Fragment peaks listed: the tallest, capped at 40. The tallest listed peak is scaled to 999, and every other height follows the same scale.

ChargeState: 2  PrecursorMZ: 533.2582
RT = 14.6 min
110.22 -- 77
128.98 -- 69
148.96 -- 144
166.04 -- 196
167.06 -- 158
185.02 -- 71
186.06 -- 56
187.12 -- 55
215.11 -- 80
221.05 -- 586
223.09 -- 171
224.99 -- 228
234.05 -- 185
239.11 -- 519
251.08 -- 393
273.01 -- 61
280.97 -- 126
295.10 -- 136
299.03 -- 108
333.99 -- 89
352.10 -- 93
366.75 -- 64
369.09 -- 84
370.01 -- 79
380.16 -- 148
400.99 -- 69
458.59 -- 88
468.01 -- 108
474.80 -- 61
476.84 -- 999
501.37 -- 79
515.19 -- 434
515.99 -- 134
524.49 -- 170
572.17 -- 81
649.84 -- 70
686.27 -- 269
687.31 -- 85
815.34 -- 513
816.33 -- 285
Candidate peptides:
1. LHENWNSR[+10.0083] (prob. 99%)
Chemical formula: C39[13C]6H66N12[15N]4O14
Theoretical neutral mass: 1064.5027 Da
Error: -0.8 ppm
Matched intensity: 46%
Backbone bonds with an ion: 5 of 7
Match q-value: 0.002
From protein: Nucleoporin NUP82 (NUP82, P40368)
Residues whose order the peaks leave open: W5-S7
Fragment matches: 110.22 = Imm-H; 185.02 = y(1); 223.09 = a(2); 251.08 = b(2); 352.10 = a(3); 369.09 = y(3)-NH3; 380.16 = b(3); 476.84 = y(7)²⁺; 524.49 = p-H2O²⁺; 572.17 = y(4); 686.27 = y(5); 687.31 = y(5) 13C; 815.34 = y(6); 816.33 = y(6) 13C

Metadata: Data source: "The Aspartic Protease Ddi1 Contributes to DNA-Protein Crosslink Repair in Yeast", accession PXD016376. The origin of the sample is Saccharomyces cerevisiae. The sample: material: chromatin fraction. Enzymatic digestion was performed using trypsin. Peptides were fragmented with HCD and the spectra were recorded on Orbitrap Fusion. Fragment m/z values are accurate only to about 0.5.